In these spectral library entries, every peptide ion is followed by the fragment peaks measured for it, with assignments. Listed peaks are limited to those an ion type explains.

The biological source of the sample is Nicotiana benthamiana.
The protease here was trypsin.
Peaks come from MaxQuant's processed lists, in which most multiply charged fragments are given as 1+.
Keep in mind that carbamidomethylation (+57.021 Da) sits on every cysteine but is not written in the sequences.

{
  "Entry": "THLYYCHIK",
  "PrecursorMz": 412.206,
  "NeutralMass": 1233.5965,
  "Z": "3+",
  "ms2": [[147.113,100,"y1"],[136.076,96,"imm. Y"],[129.102,90,"y1-H2O"],[130.086,66,"y1-NH3"],[110.071,50,"imm. H"],[239.114,44,"b2"],[221.103,39,"b2-H2O"],[883.412,34,"y6"],[720.349,33,"y5"],[557.285,32,"y4"],[352.197,25,"b3"],[133.043,20,"imm. C(cam)"],[397.255,12,"y3"],[515.261,12,"b4"],[260.196,12,"y2"],[334.187,10,"b3-H2O"]]
}
Chance of being right: 99%

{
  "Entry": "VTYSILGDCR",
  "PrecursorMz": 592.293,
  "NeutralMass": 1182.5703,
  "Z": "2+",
  "ms2": [[620.281,100,"y5"],[820.397,90,"y7"],[983.460,82,"y8"],[335.149,66,"y2"],[136.076,65,"imm. Y"],[173.128,63,"a2"],[201.123,51,"b2"],[733.365,36,"y6"],[346.176,26,"b3-H2O"],[433.207,22,"b4-H2O"],[1084.510,17,"y9"],[183.113,14,"b2-H2O"],[175.119,11,"y1"],[451.218,11,"b4"],[199.180,11,"internal IL-CO"],[546.291,9,"b5-H2O"],[251.102,7,"internal YS"],[227.176,6,"internal IL"],[364.185,6,"b3"]]
}
Chance of being right: 99%

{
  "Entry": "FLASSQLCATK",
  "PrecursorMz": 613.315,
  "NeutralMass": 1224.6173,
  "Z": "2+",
  "ms2": [[965.470,100,"y9"],[233.165,72,"a2"],[120.081,67,"imm. F"],[261.159,47,"b2"],[894.434,40,"y8"],[129.102,20,"y1-H2O"],[807.402,15,"y7"],[479.228,10,"y4"],[592.312,10,"y5"],[173.092,9,"internal AT"],[147.113,8,"y1"],[947.466,8,"y9-H2O"],[332.197,7,"b3"],[720.371,5,"y6"],[1078.555,4,"y10"],[145.097,4,"internal AT-CO"],[319.198,4,"y3"],[101.071,3,"imm. Q"],[272.160,3,"internal LAS"],[159.076,3,"internal AS"]]
}
Chance of being right: 99%

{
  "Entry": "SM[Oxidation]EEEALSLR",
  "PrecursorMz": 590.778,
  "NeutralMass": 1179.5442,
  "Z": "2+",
  "ms2": [[946.483,100,"y8"],[817.441,39,"y7"],[235.075,33,"b2"],[688.399,31,"y6"],[559.357,24,"y5"],[171.076,19,"b2-CH4SO"],[175.119,18,"y1"],[375.234,17,"y3"],[928.473,15,"y8-H2O"],[488.319,12,"y4"],[364.117,10,"b3"],[300.118,6,"b3-CH4SO"],[102.055,5,"imm. E"],[314.169,4,"internal EAL"]]
}
Chance of being right: 99%

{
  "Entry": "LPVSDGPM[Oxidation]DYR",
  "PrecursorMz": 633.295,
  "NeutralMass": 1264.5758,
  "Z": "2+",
  "ms2": [[956.377,100,"y8"],[1152.498,91,"y10"],[338.182,54,"y2"],[1055.445,45,"y9"],[211.144,42,"b2"],[754.315,40,"y6"],[892.378,37,"y8-CH4SO"],[183.149,27,"a2"],[1088.498,27,"y10-CH4SO"],[991.447,22,"y9-CH4SO"],[869.344,19,"y7"],[690.319,18,"y6-CH4SO"],[175.119,11,"y1"],[601.295,9,"p-CH4SO^2"],[310.212,9,"b3"],[928.402,8,"b9"],[512.270,8,"b5"]]
}
Chance of being right: 99%